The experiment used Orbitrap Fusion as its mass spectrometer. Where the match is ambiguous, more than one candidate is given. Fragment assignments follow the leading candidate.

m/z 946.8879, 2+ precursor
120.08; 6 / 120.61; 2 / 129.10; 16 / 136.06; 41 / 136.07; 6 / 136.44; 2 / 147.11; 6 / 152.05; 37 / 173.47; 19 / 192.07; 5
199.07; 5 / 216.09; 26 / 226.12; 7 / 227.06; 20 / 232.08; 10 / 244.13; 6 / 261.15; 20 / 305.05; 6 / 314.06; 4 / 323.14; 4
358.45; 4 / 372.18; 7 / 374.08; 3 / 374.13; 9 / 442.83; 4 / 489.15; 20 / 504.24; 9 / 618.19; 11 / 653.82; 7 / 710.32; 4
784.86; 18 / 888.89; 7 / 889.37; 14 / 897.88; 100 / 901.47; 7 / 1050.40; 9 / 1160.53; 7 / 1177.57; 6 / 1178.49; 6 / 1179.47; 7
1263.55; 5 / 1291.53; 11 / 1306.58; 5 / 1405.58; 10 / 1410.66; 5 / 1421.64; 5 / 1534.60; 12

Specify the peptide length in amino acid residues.
A total of 14 residues.

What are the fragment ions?
147.11: y1
261.15: y2
504.24: y4
901.47: y7
1177.57: y9
653.82: y10++
1421.64: y11
784.86: y12++
129.10: y1-H2O
244.13: y2-NH3
372.18: y3-H2O
227.06: b2-H3PO4
374.13: b3-H3PO4
489.15: b4-H3PO4
618.19: b5-H3PO4
1050.40: b8-H3PO4
1291.53: b10-H3PO4
1405.58: b11-H3PO4
1534.60: b12-H3PO4
897.88: prec-H3PO4++
120.08: Imm-F

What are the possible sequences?
1) [Acetyl]-S[Phospho]DFDEFERQLNENK - 0.99

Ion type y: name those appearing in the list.
y1, y2, y4, y7, y9, y10, y11 and y12.